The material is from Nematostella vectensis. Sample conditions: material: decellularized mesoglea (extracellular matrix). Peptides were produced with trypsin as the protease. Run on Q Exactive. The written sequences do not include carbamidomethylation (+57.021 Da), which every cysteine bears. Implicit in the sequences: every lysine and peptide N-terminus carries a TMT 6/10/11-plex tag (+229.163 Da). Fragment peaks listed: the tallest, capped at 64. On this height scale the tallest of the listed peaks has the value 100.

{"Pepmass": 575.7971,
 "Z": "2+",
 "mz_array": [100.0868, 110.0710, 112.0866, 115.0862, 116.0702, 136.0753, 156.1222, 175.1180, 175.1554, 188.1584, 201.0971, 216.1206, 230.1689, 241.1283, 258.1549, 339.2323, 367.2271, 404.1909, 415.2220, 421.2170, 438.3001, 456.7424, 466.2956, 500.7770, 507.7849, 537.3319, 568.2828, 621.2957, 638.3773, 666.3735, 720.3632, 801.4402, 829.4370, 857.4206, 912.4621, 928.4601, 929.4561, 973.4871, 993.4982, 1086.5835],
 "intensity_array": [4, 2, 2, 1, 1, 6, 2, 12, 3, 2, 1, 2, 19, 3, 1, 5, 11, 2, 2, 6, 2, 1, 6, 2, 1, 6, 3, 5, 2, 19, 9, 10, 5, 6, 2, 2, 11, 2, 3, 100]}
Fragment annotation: 110.0710 = imm(H), 112.0866 = imm(R-NH3), 136.0753 = imm(Y), 175.1180 = y(1), 230.1689 = tag ion, 258.1549 = y(2)-CH4SO, 339.2323 = a(1), 367.2271 = b(1), 415.2220 = b(5) 2+, 421.2170 = y(3)-CH4SO, 438.3001 = a(2), 466.2956 = b(2), 537.3319 = b(3), 621.2957 = y(5)-CH4SO, 638.3773 = a(4), 666.3735 = b(4), 720.3632 = y(6)-CH4SO, 801.4402 = a(5), 829.4370 = b(5)
Top candidate: HVAEYM(+15.99)R
P(correct): 0.99
Could also be: none
Mods: oxidation on M6; Elemental formula: C47[13C]4H80N13[15N]O14S; Explained intensity: 46%; Bond coverage: 6 of 6; Source protein: Large ribosomal subunit protein uL18 (NEMVEDRAFT_v1g179973, A7RMX8); Location: 203-209; Protein's organism: Nematostella vectensis; Order not shown by the fragments: none